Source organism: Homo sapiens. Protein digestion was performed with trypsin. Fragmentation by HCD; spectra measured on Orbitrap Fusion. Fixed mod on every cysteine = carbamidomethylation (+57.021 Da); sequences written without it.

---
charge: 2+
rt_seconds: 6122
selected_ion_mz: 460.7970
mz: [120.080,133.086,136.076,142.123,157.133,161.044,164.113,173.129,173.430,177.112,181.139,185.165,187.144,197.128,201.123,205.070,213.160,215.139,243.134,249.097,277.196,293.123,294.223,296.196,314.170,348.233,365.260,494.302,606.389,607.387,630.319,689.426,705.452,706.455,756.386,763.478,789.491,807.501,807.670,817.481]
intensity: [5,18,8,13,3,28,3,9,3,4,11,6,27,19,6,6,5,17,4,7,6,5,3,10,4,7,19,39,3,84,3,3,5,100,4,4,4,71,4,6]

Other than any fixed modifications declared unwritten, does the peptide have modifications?
Yes, it is modified: a heavy SILAC label on R8.

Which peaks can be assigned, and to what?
{"y1+": 181.14, "y2+": 294.22, "y3+": 365.26, "y4+": 494.30, "y5+": 607.39, "y6+": 706.46, "y7+": 807.50, "b2+": 215.14, "y1-NH3+": 164.11, "y2-NH3+": 277.20, "y3-NH3+": 348.23, "y6-NH3+": 689.43, "y7-H2O+": 789.49, "b2-H2O+": 197.13, "b3-H2O+": 296.20, "a2+": 187.14, "internal TV-CO": 173.13, "internal VL-CO": 185.17, "internal TV": 201.12, "internal VL": 213.16, "internal LE": 243.13, "internal LEA": 314.17}

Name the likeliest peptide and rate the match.
ITVLEALR(+6.02)
Confidence in the match: 0.99
Other candidates: nothing close

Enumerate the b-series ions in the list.
b2.